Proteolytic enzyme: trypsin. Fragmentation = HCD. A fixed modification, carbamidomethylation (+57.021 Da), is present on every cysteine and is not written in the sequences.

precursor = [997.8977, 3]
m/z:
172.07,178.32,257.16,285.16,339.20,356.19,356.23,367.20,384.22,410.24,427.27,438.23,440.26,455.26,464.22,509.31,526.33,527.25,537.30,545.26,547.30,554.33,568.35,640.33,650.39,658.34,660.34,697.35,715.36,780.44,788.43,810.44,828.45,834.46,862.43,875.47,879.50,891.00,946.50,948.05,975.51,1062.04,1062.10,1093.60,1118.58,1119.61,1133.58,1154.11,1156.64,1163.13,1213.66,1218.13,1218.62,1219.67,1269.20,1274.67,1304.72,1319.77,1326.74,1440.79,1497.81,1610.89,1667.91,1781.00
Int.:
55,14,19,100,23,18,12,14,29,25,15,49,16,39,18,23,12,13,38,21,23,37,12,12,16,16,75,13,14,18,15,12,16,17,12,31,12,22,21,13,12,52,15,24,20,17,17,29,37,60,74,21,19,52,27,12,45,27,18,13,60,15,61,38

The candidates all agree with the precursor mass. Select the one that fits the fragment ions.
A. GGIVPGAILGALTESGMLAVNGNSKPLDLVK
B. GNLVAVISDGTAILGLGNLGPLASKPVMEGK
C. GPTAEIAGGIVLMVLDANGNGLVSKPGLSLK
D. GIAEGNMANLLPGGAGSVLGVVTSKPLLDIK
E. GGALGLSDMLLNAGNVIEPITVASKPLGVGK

Answer B: GNLVAVISDGTAILGLGNLGPLASKPVMEGK.

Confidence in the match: fairly high
Interpreted peaks:
  172.07 b2
  257.16 a3
  285.16 b3
  339.20 internal-GPLA
  356.23 a4
  367.20 b4-NH3
  384.22 b4
  427.27 a5
  438.23 y8^2
  455.26 b5
  464.22 y4
  526.33 a6
  537.30 b6-NH3
  554.33 b6
  650.39 b7-NH3
  660.34 y6
  788.43 y7
  834.46 y17^2
  875.47 y8
  891.00 y18^2
  946.50 y9
  1062.10 y22^2
  1119.61 y23^2
  1156.64 y11
  1163.13 y24^2
  1213.66 y12
  1219.67 y25^2
  1269.20 y26^2
  1304.72 y27^2
  1326.74 y13
  1440.79 y14
  1497.81 y15
  1610.89 y16
  1667.91 y17
  1781.00 y18